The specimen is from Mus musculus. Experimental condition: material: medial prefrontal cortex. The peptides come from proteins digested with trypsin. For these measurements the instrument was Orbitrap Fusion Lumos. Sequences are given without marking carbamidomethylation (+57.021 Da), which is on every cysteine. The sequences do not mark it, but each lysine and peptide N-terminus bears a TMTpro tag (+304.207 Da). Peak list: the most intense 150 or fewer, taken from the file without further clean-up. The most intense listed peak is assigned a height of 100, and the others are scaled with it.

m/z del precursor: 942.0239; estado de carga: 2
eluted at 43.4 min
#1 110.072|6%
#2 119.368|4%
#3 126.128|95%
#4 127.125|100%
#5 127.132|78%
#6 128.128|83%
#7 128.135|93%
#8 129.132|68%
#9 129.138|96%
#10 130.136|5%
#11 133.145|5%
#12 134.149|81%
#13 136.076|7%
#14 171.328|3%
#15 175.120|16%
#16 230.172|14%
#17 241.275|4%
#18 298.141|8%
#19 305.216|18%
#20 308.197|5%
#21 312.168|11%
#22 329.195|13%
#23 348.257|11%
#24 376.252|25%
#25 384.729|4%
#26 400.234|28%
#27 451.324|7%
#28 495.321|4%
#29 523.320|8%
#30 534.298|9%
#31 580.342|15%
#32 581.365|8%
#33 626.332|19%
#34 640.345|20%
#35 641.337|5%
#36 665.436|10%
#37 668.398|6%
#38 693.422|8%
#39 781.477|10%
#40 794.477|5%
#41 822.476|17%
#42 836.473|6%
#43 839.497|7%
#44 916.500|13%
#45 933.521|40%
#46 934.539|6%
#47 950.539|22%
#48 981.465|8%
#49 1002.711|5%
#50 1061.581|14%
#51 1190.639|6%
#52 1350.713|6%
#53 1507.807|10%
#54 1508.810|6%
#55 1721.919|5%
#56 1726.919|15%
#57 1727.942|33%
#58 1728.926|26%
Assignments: 126.128 tag reporter, 127.125 tag reporter, 127.132 tag reporter, 128.128 tag reporter, 128.135 tag reporter, 129.132 tag reporter, 129.138 tag reporter, 130.136 tag reporter, 133.145 tag reporter, 134.149 tag reporter, 175.120 y1, 298.141 int(PEA), 305.216 intact tag, 308.197 int(PPL), 312.168 y3-NH3, 329.195 y3, 348.257 a1, 376.252 b1, 400.234 y4, 495.321 a2, 523.320 b2, 534.298 int(PPLPE), 580.342 b3, 626.332 y6, 665.436 a4, 693.422 b4, 794.477 a5, 822.476 b5, 836.473 y8, 916.500 y9-NH3, 933.521 y9, 950.539 b6, 1061.581 y10, 1190.639 y11, 1507.807 y14, 1508.810 y14 iso1
Likeliest peptide: AFGLEQPPLPEAPGR
Assignment confidence: very high, 99%
Could also be: n/a
Modifications: only the fixed ones
Theoretical neutral mass: 1882.0273 Da
Precursor mass error: +3.1 ppm
Intensity explained: 83%
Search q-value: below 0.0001
Protein: NMDA receptor synaptonuclear signaling and neuronal migration factor (Nsmf, Q99NF2)
Protein's organism: Mus musculus
Order not shown by the fragments: P8-L9, P10-E11, P13-G14